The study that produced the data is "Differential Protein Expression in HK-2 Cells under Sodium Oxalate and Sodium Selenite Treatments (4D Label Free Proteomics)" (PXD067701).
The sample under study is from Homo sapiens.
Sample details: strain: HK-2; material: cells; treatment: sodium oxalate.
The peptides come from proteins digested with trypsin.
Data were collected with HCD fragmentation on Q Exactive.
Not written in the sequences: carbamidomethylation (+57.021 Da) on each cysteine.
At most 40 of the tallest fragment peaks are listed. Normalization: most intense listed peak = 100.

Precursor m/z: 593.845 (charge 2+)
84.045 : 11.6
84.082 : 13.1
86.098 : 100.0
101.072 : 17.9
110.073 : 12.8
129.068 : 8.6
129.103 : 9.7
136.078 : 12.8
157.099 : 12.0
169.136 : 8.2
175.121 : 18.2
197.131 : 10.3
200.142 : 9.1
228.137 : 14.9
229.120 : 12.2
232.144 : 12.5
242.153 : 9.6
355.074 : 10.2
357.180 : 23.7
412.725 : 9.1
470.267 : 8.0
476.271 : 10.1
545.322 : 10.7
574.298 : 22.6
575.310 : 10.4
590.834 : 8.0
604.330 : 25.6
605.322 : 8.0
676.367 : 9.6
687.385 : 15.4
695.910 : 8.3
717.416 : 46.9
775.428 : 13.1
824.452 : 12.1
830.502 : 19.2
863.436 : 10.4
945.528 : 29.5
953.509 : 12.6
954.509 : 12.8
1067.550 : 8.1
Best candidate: GALDILQMLGR (secure)
PTMs: none
Molecular formula: C51H91N15O15S
Theoretical neutral mass: 1185.6540 Da
Share of listed intensity explained: 57%
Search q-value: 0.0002
Protein: U5 small nuclear ribonucleoprotein 200 kDa helicase (SNRNP200, O75643)
Residues: 845-855
Protein's organism: Homo sapiens
Measured neutral mass: 1185.675 Da
Fragment ions:
- 175.121: y1
- 232.144: y2
- 476.271: y4
- 604.330: y5
- 717.416: y6
- 830.502: y7
- 945.528: y8
- 129.068: b2
- 242.153: b3
- 357.180: b4
- 470.267: b5
- 824.452: b8-H2O
- 101.072: a2
- 229.120: internal LD
- 84.045: Imm-Q-NH3
- 86.098: Imm-L/I